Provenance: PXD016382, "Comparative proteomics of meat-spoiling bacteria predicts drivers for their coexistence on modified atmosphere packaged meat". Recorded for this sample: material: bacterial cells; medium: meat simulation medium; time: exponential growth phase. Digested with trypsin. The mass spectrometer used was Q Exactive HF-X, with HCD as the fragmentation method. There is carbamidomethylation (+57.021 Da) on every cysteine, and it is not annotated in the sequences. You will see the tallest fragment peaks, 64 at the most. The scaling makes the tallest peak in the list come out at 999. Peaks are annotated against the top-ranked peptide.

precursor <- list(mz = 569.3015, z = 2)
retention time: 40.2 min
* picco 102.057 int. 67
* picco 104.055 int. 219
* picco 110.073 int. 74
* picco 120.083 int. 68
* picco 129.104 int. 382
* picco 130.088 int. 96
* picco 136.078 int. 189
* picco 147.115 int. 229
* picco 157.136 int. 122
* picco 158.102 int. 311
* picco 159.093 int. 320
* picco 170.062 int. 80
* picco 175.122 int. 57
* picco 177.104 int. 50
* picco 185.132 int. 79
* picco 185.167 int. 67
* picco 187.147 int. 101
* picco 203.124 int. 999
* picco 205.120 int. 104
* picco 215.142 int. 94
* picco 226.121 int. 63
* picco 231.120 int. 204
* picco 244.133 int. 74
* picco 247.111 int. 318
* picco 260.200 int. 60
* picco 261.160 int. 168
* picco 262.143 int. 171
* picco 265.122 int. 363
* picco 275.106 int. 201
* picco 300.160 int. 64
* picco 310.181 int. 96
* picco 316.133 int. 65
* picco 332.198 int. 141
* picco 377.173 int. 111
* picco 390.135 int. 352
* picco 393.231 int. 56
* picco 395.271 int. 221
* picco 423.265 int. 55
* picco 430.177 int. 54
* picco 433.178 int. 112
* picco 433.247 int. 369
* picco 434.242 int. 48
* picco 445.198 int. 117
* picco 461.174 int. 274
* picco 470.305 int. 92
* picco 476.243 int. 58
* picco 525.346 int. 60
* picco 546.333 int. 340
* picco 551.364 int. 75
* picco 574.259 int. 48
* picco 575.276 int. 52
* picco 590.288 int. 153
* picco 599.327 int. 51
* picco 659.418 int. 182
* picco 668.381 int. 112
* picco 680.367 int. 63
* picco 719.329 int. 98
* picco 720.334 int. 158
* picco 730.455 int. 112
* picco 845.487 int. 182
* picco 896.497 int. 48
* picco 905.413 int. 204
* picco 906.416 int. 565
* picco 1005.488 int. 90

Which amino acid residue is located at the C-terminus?
Lysine [K].

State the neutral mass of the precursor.
A neutral mass of 1136.588 Da follows from (m/z − 1.00728) × 2.

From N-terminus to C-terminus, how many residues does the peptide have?
It contains 10 residues.

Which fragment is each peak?
- 147.12: y1
- 261.16: y2
- 332.20: y3
- 433.25: y4
- 546.33: y5
- 659.42: y6
- 730.46: y7
- 845.49: y8
- 129.10: y1-18
- 130.09: y1-17
- 244.13: y2-17
- 275.11: b2-18
- 390.14: b3-18
- 461.17: b4-18
- 574.26: b5-18
- 102.06: a1
- 265.12: a2
- 300.16: int. DAL
- 136.08: Imm-Y

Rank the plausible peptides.
EYDALITANK [high]
Likely also present: MVWENVDDK (2+), giving b2 231.12, y2 262.14, y3 377.17, y4 476.24, y5 590.29, y6 719.33, y7 905.41